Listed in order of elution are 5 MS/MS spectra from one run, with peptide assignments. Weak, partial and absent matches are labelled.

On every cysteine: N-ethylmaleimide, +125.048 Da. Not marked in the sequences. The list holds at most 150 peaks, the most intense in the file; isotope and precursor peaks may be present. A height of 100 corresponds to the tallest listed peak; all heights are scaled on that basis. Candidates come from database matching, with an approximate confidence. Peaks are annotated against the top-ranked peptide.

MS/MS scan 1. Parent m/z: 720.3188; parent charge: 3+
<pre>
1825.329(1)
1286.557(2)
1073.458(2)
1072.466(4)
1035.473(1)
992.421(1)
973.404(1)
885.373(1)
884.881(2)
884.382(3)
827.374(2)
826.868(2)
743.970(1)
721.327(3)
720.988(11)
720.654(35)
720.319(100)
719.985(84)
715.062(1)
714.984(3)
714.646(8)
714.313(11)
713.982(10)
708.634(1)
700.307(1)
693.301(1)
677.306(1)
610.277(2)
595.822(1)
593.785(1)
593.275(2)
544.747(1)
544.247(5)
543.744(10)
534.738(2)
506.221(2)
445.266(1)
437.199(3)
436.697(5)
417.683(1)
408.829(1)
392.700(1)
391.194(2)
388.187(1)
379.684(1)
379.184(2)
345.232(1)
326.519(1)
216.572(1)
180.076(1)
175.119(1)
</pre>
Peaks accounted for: 175.12 y1 | 391.19 y3 | 506.22 y4 | 973.40 y9 | 1072.47 y10 | 1286.56 y12 | 610.28 y16 3+ | 379.18 b6 2+ | 436.70 b7 2+ | 543.74 b9 2+ | 593.28 b10 2+ | 826.87 b15 2+ | 884.38 b16 2+ | 992.42 b18 2+ | 534.74 b9-H2O 2+ | 713.98 precursor-H2O 3+ | 719.99 precursor 3+ | 379.68 b6 2+ M+1 | 437.20 b7 2+ M+1 | 544.25 b9 2+ M+1 | 544.75 b9 2+ M+2 | 714.31 precursor-H2O 3+ M+1 | 714.65 precursor-H2O 3+ M+2 | 714.98 precursor-H2O 3+ M+3 | 720.32 precursor 3+ M+1 | 720.65 precursor 3+ M+2 | 720.99 precursor 3+ M+3 | 827.37 b15 2+ M+1 | 884.88 b16 2+ M+1
Hits:
1. EAERRDDVDVGASHDDSER picked at isotope +1 - fairly confident
Modifications: none
Calculated monoisotopic mass: 2156.9319 Da

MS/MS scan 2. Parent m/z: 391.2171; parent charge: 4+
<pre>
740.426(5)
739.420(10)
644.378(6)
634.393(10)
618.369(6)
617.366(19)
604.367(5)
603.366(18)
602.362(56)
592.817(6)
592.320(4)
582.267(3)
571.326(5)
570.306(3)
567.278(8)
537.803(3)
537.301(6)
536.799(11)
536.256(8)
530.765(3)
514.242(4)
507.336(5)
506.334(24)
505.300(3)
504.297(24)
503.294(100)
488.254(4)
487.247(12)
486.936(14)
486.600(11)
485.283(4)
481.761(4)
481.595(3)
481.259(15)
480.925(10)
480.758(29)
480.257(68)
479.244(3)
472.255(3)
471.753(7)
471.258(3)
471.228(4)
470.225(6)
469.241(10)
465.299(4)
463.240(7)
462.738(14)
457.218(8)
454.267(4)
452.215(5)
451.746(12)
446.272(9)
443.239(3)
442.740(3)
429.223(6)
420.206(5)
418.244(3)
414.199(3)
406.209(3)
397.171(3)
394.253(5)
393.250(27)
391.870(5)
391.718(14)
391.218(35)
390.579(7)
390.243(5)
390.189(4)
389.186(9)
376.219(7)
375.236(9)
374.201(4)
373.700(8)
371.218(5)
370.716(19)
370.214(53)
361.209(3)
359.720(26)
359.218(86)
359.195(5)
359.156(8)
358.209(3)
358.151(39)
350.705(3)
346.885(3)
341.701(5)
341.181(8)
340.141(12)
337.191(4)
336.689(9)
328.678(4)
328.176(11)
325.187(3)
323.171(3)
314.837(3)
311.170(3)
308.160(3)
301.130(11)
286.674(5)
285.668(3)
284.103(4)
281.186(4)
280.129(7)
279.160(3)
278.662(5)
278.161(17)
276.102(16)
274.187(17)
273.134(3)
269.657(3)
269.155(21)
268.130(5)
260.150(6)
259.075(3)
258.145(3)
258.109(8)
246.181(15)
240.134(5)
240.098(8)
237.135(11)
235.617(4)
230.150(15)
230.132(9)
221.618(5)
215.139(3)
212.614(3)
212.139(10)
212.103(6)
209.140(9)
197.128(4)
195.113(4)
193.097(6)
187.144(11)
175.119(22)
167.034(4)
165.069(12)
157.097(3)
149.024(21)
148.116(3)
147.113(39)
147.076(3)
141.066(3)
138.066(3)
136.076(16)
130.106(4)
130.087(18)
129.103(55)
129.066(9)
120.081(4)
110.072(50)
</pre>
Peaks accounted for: 175.12 y1 | 274.19 y2 | 375.24 y3 | 446.27 y4 | 503.29 y5 | 602.36 y6 | 739.42 y7 | 370.21 y7 2+ | 451.75 y8 2+ | 480.26 y9 2+ | 536.80 y10 2+ | 486.60 y13 3+ | 230.15 b2 | 359.20 b3 | 487.25 b4 | 479.24 b8 2+ | 429.22 b12 3+ | 358.21 y3-NH3 | 485.28 y5-H2O | 361.21 y7-H2O 2+ | 442.74 y8-H2O 2+ | 592.32 y11-NH3 2+ | 212.14 b2-H2O | 341.18 b3-H2O | 469.24 b4-H2O | 470.23 b4-NH3 | 235.62 b4-NH3 2+ | 129.07 int GA | 129.10 int VG-CO | 157.10 int VG | 209.14 int HV-CO | 237.14 int HV | 240.10 int EQ-H2O | 240.13 int KE-H2O | 258.11 int EQ | 258.15 int KE | 273.13 int YH-CO | 301.13 int YH | 358.15 int GYH | 457.22 int GYHV | 110.07 immonium H | 136.08 immonium Y | 130.11 int VG-CO M+1 | 359.16 int GYH M+1 | 370.72 y7 2+ M+1 | 371.22 y7 2+ M+2 | 443.24 y8-H2O 2+ M+1 | 471.23 b4-NH3 M+1 | 480.76 y9 2+ M+1 | 481.26 y9 2+ M+2 | 481.76 y9 2+ M+3 | 486.94 y13 3+ M+1 | 488.25 b4 M+1 | 504.30 y5 M+1 | 505.30 y5 M+2 | 537.30 y10 2+ M+1 | 537.80 y10 2+ M+2 | 592.82 y11-NH3 2+ M+1 | 603.37 y6 M+1 | 604.37 y6 M+2 | 740.43 y7 M+1
Hits:
1. TKEQLGYHVGATVR picked at isotope +3 - confident
Modifications: none
Calculated monoisotopic mass: 1557.8263 Da

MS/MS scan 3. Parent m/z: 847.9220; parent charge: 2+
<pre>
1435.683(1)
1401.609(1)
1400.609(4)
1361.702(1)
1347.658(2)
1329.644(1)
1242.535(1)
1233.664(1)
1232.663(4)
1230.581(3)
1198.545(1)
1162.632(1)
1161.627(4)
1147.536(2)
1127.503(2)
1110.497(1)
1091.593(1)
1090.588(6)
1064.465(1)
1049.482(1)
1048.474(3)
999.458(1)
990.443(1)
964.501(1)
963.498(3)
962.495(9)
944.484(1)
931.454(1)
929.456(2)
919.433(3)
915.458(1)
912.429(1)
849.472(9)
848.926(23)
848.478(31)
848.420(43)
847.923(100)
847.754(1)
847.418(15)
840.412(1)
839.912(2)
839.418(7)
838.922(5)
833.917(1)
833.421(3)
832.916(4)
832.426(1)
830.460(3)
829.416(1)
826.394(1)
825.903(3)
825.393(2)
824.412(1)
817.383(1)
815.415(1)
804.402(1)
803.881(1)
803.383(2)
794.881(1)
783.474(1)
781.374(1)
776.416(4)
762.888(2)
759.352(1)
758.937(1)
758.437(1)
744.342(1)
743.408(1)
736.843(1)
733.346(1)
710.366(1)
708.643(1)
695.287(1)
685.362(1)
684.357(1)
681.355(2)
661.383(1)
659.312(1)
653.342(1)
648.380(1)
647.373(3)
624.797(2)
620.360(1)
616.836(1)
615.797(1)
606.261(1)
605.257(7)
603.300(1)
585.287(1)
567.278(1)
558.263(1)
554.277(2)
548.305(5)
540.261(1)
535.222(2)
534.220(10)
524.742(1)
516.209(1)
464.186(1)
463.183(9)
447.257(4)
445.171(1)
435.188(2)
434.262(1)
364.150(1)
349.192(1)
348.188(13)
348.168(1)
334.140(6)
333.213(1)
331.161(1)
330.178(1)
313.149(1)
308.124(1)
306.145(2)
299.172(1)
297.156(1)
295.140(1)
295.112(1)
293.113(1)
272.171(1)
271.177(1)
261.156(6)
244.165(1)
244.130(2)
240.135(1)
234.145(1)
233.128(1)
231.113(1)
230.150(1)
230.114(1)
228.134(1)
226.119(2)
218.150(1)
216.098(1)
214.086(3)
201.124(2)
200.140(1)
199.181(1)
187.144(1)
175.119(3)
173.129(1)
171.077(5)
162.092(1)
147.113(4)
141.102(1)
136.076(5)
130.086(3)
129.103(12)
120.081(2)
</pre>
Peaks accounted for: 147.11 y1 | 261.16 y2 | 348.19 y3 | 447.26 y4 | 548.31 y5 | 647.37 y6 | 776.42 y7 | 962.50 y8 | 1090.59 y9 | 1161.63 y10 | 1232.66 y11 | 616.84 y11 2+ | 1361.70 y12 | 681.36 y12 2+ | 762.89 y13 2+ | 171.08 b2 | 334.14 b3 | 463.18 b4 | 534.22 b5 | 605.26 b6 | 733.35 b7 | 919.43 b8 | 1048.47 b9 | 524.74 b9 2+ | 1147.54 b10 | 624.80 b11 2+ | 1347.66 b12 | 129.10 y1-H2O | 130.09 y1-NH3 | 244.13 y2-NH3 | 330.18 y3-H2O | 331.16 y3-NH3 | 944.48 y8-H2O | 445.17 b4-H2O | 516.21 b5-H2O | 1230.58 b11-H2O | 615.80 b11-H2O 2+ | 1329.64 b12-H2O | 306.15 a3 | 435.19 a4 | 838.92 precursor-H2O 2+ | 839.42 precursor-NH3 2+ | 847.92 precursor 2+ | 173.13 int VT-CO | 200.14 int AK | 201.12 int VT | 271.18 int AAK | 293.11 int YE | 364.15 int YEA | 136.08 immonium Y | 349.19 y3 M+1 | 464.19 b4 M+1 | 535.22 b5 M+1 | 606.26 b6 M+1 | 648.38 y6 M+1 | 839.91 precursor-NH3 2+ M+1 | 840.41 precursor-NH3 2+ M+2 | 848.42 precursor 2+ M+1 | 848.93 precursor 2+ M+2 | 963.50 y8 M+1 | 964.50 y8 M+2 | 1049.48 b9 M+1 | 1091.59 y9 M+1 | 1162.63 y10 M+1 | 1233.66 y11 M+1
Hits:
1. [Delta:H(2)C(2)]-SGYEAAKWEVTVSNK - leaning

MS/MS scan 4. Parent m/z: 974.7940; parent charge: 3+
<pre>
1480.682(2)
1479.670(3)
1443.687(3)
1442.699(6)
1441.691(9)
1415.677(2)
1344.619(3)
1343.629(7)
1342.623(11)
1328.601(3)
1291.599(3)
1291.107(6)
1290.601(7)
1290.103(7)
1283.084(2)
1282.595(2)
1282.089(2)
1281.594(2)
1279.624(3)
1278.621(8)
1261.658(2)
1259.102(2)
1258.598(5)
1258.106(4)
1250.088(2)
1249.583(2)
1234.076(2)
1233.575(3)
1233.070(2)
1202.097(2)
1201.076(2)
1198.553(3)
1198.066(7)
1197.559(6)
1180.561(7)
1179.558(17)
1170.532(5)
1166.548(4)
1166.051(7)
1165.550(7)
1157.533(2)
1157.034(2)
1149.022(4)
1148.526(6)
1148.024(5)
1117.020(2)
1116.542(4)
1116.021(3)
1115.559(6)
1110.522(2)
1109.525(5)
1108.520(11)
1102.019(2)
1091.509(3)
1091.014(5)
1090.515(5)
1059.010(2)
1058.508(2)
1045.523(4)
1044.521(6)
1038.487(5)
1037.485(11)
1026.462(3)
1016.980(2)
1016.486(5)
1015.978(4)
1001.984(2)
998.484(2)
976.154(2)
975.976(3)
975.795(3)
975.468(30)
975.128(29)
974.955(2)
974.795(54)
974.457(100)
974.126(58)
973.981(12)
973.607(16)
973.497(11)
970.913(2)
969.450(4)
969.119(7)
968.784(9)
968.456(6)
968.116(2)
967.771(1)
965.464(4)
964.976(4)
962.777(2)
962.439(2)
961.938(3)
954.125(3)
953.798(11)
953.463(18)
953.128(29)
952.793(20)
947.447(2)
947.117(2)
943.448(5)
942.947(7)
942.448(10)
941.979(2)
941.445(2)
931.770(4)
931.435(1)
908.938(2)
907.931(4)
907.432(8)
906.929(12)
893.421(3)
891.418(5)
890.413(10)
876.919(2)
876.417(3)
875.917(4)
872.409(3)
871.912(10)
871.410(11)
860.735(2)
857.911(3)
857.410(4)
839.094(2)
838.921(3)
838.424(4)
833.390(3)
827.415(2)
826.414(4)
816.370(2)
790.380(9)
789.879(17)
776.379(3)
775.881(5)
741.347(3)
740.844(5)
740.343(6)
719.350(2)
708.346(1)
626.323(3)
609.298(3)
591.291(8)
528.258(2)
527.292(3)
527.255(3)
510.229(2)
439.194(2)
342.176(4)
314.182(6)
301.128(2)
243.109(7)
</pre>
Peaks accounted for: 591.29 y5 | 719.35 y6 | 833.39 y7 | 890.41 y8 | 1037.49 y9 | 1108.52 y10 | 1179.56 y11 | 1342.62 y12 | 1479.67 y13 | 740.34 y13 2+ | 875.92 y16 2+ | 961.94 y18 2+ | 1026.46 y19 2+ | 1090.52 y20 2+ | 1148.02 y21 2+ | 1197.56 y22 2+ | 1233.07 y23 2+ | 1290.10 y24 2+ | 893.42 y25 3+ | 931.44 y26 3+ | 243.11 b3 | 342.18 b4 | 527.26 b6 | 626.32 b7 | 998.48 b10 | 1170.53 b12 | 1328.60 b14 | 1441.69 b15 | 789.88 b16 2+ | 871.41 b17 2+ | 906.93 b18 2+ | 942.45 b19 2+ | 1015.98 b20 2+ | 1165.55 b23 2+ | 1249.58 b25 2+ | 527.29 y5-CH4SO | 816.37 y7-NH3 | 826.41 y8-CH4SO | 1044.52 y10-CH4SO | 1115.56 y11-CH4SO | 1278.62 y12-CH4SO | 1415.68 y13-CH4SO | 708.35 y13-CH4SO 2+ | 1058.51 y20-CH4SO 2+ | 1116.02 y21-CH4SO 2+ | 1201.08 y23-CH4SO 2+ | 1258.11 y24-CH4SO 2+ | 1281.59 y24-NH3 2+ | 439.19 b5-NH3 | 510.23 b6-NH3 | 609.30 b7-NH3 | 1157.03 b23-NH3 2+ | 314.18 a4 | 952.79 precursor-CH4SO 3+ | 968.46 precursor-NH3 3+ | 974.13 precursor 3+ | 301.13 int HY | 528.26 b6 M+1 | 740.84 y13 2+ M+1 | 741.35 y13 2+ M+2 | 790.38 b16 2+ M+1 | 827.42 y8-CH4SO M+1 | 871.91 b17 2+ M+1 | 872.41 b17 2+ M+2 | 876.42 y16 2+ M+1 | 876.92 y16 2+ M+2 | 891.42 y8 M+1 | 907.43 b18 2+ M+1 | 907.93 b18 2+ M+2 | 931.77 y26 3+ M+1 | 942.95 b19 2+ M+1 | 943.45 b19 2+ M+2 | 953.13 precursor-CH4SO 3+ M+1 | 953.46 precursor-CH4SO 3+ M+2 | 953.80 precursor-CH4SO 3+ M+3 | 962.44 y18 2+ M+1 | 968.78 precursor-NH3 3+ M+1 | 969.12 precursor-NH3 3+ M+2 | 969.45 precursor-NH3 3+ M+3 | 974.46 precursor 3+ M+1 | 974.80 precursor 3+ M+2 | 975.13 precursor 3+ M+3 | 1016.49 b20 2+ M+1 | 1016.98 b20 2+ M+2 | 1038.49 y9 M+1 | 1045.52 y10-CH4SO M+1 | 1059.01 y20-CH4SO 2+ M+1 | 1091.01 y20 2+ M+1 | 1091.51 y20 2+ M+2 | 1109.53 y10 M+1 | 1110.52 y10 M+2 | 1148.53 y21 2+ M+1 | 1149.02 y21 2+ M+2 | 1157.53 b23-NH3 2+ M+1 | 1166.05 b23 2+ M+1 | 1166.55 b23 2+ M+2 | 1180.56 y11 M+1 | 1198.07 y22 2+ M+1 | 1233.58 y23 2+ M+1 | 1234.08 y23 2+ M+2 | 1250.09 b25 2+ M+1 | 1258.60 y24-CH4SO 2+ M+1 | 1259.10 y24-CH4SO 2+ M+2 | 1279.62 y12-CH4SO M+1 | 1282.09 y24-NH3 2+ M+1 | 1282.60 y24-NH3 2+ M+2 | 1290.60 y24 2+ M+1 | 1291.11 y24 2+ M+2 | 1291.60 y24 2+ M+3 | 1343.63 y12 M+1 | 1442.70 b15 M+1 | 1480.68 y13 M+1
Hits:
1. GANVNAVDKEGDSALHYAAFGNQPATM[Oxidation]R picked at isotope +2 - confident
Modifications: oxidation on M27
Calculated monoisotopic mass: 2919.3570 Da

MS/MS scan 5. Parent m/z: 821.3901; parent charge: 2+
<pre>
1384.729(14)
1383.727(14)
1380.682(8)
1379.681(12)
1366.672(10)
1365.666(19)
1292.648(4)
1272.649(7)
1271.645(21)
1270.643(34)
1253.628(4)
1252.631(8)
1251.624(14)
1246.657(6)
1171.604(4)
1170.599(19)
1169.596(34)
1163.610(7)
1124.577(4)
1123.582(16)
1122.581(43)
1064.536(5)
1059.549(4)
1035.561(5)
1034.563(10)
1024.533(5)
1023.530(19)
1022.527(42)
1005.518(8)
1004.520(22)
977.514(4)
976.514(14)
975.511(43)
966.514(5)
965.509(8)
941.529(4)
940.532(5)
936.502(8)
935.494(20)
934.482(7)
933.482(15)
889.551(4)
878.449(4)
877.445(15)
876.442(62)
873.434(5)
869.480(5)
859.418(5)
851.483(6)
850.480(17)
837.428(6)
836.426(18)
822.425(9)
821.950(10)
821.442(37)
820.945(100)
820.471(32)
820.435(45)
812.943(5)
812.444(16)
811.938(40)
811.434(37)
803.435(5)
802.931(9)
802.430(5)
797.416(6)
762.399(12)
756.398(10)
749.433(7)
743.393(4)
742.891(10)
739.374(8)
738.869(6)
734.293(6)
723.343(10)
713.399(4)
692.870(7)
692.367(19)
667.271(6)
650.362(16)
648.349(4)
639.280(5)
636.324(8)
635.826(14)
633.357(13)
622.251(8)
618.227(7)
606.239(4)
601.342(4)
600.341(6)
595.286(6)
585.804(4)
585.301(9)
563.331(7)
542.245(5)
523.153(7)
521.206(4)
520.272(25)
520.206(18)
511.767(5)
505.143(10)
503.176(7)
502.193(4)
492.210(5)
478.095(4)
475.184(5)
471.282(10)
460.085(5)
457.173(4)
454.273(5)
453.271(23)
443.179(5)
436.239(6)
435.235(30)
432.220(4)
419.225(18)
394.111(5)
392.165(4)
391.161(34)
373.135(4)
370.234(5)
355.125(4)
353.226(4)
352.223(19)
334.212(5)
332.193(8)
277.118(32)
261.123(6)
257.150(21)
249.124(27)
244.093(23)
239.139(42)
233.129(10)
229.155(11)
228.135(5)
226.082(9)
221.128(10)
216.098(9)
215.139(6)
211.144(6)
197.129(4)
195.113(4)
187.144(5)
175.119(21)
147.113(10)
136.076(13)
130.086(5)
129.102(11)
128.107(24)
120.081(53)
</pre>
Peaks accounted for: 147.11 y1 | 332.19 y3 | 419.23 y4 | 520.27 y5 | 633.36 y6 | 762.40 y7 | 876.44 y8 | 975.51 y9 | 1122.58 y10 | 1251.62 y11 | 1365.67 y12 | 277.12 b2 | 391.16 b3 | 520.21 b4 | 667.27 b5 | 129.10 y1-H2O | 130.09 y1-NH3 | 859.42 y8-NH3 | 502.19 b4-H2O | 503.18 b4-NH3 | 249.12 a2 | 492.21 a4 | 639.28 a5 | 355.13 int ENQ[Deamidated]-H2O | 373.14 int ENQ[Deamidated] | 120.08 immonium F | 392.17 b3 M+1 | 521.21 b4 M+1 | 877.45 y8 M+1 | 878.45 y8 M+2 | 976.51 y9 M+1 | 977.51 y9 M+2 | 1123.58 y10 M+1 | 1124.58 y10 M+2 | 1252.63 y11 M+1 | 1253.63 y11 M+2 | 1366.67 y12 M+1
Hits:
1. FENQ[Deamidated]FVNEITSGQK - confident
Modifications: deamidation on Q4
Calculated monoisotopic mass: 1640.7682 Da

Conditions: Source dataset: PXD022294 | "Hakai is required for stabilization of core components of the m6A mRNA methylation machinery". The sample material stems from Drosophila melanogaster. Experimental condition: strain: S2R+; material: cells; genotype: control knockdown (lacZ dsRNA). Peptides were generated by digestion with trypsin. Fragmentation was carried out by HCD, with Q Exactive Plus as the instrument.